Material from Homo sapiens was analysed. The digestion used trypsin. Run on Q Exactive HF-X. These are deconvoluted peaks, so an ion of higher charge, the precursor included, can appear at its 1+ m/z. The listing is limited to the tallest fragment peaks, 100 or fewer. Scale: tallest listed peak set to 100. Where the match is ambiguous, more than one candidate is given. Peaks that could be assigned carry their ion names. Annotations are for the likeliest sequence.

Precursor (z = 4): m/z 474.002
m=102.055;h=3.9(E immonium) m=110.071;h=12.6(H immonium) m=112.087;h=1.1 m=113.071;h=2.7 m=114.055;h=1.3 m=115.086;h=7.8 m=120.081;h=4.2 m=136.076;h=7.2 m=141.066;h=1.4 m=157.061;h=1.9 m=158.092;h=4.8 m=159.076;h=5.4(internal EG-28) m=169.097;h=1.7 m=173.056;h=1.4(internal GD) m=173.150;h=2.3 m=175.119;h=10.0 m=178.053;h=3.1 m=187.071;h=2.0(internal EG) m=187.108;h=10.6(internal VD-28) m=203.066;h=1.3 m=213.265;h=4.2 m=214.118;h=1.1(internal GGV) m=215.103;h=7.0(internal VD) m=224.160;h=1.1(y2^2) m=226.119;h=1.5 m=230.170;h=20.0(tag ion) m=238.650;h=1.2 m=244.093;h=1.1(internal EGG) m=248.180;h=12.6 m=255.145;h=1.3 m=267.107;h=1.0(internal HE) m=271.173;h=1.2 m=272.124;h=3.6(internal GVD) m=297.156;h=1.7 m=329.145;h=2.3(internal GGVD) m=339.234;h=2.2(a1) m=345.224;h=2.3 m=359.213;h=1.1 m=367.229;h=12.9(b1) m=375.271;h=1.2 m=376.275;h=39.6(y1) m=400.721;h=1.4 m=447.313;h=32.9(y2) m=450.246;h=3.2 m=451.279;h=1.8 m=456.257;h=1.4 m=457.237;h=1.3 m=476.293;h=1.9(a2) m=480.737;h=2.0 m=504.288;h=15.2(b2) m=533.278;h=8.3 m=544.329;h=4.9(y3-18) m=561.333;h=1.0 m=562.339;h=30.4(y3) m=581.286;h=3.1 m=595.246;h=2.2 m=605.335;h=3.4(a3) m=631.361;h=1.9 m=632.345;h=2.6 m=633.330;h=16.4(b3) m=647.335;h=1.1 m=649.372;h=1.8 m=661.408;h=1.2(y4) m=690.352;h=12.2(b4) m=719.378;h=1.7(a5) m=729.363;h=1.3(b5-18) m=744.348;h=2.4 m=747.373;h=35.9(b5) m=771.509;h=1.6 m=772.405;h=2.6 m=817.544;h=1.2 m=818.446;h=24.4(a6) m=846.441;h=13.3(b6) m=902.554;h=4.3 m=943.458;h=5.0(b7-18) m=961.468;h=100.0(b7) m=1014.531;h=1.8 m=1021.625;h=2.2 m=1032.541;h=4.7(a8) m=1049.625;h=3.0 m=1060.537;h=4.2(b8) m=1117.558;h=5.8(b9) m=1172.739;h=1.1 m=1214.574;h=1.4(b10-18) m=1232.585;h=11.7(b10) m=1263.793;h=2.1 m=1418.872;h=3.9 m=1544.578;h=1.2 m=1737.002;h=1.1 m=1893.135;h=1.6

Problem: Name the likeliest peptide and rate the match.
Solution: (+229.16)-HHEGGVDVGDVDAK(+229.16) (99%)

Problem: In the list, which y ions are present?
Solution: y1, y2, y3 and y4.